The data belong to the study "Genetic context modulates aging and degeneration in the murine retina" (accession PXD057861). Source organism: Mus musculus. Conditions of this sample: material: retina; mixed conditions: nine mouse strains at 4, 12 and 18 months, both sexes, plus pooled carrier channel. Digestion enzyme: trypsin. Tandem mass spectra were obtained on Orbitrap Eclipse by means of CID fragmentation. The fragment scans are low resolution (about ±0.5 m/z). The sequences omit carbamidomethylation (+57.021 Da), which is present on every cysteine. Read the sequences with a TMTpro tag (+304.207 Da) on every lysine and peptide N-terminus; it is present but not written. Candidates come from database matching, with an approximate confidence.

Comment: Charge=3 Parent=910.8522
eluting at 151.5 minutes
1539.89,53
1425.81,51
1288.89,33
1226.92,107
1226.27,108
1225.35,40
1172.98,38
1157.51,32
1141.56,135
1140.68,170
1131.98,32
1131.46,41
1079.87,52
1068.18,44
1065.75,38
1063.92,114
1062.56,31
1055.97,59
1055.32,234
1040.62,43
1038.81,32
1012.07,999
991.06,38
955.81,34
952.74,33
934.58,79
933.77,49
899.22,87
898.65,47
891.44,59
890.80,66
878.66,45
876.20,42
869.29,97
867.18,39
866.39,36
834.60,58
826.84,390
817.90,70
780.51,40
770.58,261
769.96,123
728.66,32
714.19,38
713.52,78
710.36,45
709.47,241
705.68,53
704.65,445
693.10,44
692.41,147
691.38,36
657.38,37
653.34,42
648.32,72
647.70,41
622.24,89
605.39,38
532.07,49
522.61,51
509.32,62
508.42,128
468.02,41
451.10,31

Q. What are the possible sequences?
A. TVTDLVEYSIIIEQLSNGK [very high]

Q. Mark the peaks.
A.
| m/z | ion |
|---|---|
| 508.42 | y2 |
| 622.24 | y3 |
| 709.47 | y4 |
| 653.34 | y9²⁺ |
| 834.60 | b5 |
| 1425.81 | b10 |
| 713.52 | b10²⁺ |
| 769.96 | b11²⁺ |
| 826.84 | b12²⁺ |
| 1012.07 | b15²⁺ |
| 1055.32 | b16²⁺ |
| 1140.68 | b18²⁺ |
| 605.39 | y3-NH3 |
| 691.38 | y4-H2O |
| 692.41 | y4-NH3 |
| 704.65 | b10-H2O²⁺ |
| 710.36 | y4 isotope |

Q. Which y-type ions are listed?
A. y2, y3, y4 and y9.

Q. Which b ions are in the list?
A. b5, b10, b11, b12, b15, b16 and b18.

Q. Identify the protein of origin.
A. Dolichyl-diphosphooligosaccharide--protein glycosyltransferase 48 kDa subunit (Ddost, O54734), residues 311 to 329.

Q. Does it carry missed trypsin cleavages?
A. None present.